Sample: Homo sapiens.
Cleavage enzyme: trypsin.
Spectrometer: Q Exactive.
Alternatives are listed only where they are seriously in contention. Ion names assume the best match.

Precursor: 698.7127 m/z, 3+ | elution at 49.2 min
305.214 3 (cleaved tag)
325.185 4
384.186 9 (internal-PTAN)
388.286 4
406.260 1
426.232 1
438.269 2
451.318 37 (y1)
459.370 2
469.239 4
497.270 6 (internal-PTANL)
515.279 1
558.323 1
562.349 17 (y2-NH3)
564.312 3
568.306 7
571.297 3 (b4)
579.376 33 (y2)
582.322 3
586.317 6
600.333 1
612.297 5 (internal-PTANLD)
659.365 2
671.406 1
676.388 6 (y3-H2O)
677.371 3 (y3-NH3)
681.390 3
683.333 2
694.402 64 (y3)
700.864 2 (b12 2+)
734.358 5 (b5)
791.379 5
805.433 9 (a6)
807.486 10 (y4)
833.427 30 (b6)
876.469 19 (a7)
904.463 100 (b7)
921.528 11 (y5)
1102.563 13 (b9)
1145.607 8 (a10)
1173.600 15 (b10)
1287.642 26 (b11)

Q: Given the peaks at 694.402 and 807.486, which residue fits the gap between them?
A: The spacing of 113.084 matches leucine or isoleucine (L/I), whose residue mass is 113.084.

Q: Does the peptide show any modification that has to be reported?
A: Yes, report a TMTpro tag on K15.

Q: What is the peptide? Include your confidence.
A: IWRDYVAPTANLDQK(+304.21)
Certainty: 99%